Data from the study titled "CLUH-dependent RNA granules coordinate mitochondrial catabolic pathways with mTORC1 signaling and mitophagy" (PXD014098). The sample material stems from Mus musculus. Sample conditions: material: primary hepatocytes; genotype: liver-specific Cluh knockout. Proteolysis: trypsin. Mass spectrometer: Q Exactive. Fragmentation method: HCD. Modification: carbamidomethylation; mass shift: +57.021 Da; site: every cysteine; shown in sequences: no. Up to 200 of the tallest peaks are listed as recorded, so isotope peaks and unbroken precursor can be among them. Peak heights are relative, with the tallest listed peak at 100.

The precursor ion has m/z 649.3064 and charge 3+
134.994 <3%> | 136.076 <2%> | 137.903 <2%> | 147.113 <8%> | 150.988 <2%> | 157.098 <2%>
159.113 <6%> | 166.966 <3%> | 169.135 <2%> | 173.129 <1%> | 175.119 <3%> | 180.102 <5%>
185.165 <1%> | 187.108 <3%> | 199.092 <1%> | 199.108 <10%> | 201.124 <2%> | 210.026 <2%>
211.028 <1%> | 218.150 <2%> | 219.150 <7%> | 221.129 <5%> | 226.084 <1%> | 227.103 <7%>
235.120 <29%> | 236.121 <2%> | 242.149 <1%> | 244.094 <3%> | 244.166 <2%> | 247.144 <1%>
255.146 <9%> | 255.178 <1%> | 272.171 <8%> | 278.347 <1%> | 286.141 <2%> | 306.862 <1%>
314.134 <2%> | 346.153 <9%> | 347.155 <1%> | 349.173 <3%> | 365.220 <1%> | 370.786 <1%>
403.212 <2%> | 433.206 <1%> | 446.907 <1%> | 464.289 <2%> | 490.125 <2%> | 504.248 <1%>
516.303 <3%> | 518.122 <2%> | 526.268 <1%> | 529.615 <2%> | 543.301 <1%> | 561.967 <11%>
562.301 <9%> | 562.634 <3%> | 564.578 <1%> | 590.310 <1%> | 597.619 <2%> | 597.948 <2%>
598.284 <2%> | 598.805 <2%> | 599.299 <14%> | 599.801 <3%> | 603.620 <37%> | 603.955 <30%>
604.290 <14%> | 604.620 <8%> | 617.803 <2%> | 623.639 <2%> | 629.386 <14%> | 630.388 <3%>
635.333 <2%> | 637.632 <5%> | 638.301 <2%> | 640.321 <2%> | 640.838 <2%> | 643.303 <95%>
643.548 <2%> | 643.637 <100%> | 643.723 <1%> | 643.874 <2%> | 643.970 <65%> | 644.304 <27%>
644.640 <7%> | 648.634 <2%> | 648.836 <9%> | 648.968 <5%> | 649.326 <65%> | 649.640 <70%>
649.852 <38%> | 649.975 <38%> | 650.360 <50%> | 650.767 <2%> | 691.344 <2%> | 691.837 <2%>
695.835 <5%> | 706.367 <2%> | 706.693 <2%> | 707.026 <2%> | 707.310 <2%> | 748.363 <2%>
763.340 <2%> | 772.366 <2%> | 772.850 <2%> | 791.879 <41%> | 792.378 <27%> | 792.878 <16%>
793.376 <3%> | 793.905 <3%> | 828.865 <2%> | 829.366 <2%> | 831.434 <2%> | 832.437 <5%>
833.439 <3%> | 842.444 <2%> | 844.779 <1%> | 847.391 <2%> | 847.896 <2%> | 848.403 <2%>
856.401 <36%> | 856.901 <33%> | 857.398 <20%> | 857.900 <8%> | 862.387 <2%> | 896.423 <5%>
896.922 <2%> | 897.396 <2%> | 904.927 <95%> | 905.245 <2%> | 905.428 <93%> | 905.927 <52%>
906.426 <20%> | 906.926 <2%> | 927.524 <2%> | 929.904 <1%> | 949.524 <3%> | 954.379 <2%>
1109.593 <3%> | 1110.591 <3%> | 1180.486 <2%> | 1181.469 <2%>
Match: HPESNFCSRSDLLMPR (near certain, 99%)
Intensity explained: 66%
Backbone bonds with an ion: 12 of 15
Protein: Alcohol dehydrogenase 1 (Adh1, P00329)
Location: 106-121
Ion assignments:
m/z 175.119: y1
m/z 199.108: internal PE-CO
m/z 227.103: internal PE
m/z 235.120: b2
m/z 236.121: b2 13C
m/z 255.146: y2-NH3
m/z 272.171: y2
m/z 314.134: internal PES
m/z 346.153: b3-H2O
m/z 347.155: b3-H2O 13C
m/z 403.212: y3
m/z 516.303: y4
m/z 603.620: y15(3+)
m/z 603.955: y15(3+) 13C
m/z 604.290: y15(3+) 13C2
m/z 604.620: y15(3+) 13C3
m/z 617.803: y10(2+)
m/z 629.386: y5
m/z 630.388: y5 13C
m/z 643.303: precursor-H2O(3+)
m/z 643.637: precursor-H2O(3+) 13C
m/z 643.970: precursor-H2O(3+) 13C2
m/z 644.304: precursor-H2O(3+) 13C3
m/z 691.344: y11(2+)
m/z 707.310: b12-NH3(2+)
m/z 748.363: y12(2+)
m/z 763.340: b13-H2O(2+)
m/z 772.366: b13(2+)
m/z 791.879: y13(2+)
m/z 792.378: y13(2+) 13C
m/z 792.878: y13(2+) 13C2
m/z 793.376: y13(2+) 13C3
m/z 828.865: b14-H2O(2+)
m/z 829.366: b14-H2O(2+) 13C
m/z 831.434: y7
m/z 847.391: y14-H2O(2+)
m/z 847.896: y14-H2O(2+) 13C
m/z 848.403: y14-H2O(2+) 13C2
m/z 856.401: y14(2+)
m/z 856.901: y14(2+) 13C
m/z 857.398: y14(2+) 13C2
m/z 857.900: y14(2+) 13C3
m/z 896.423: y15-NH3(2+)
m/z 896.922: y15-NH3(2+) 13C
m/z 904.927: y15(2+)
m/z 905.428: y15(2+) 13C
m/z 905.927: y15(2+) 13C2
m/z 906.426: y15(2+) 13C3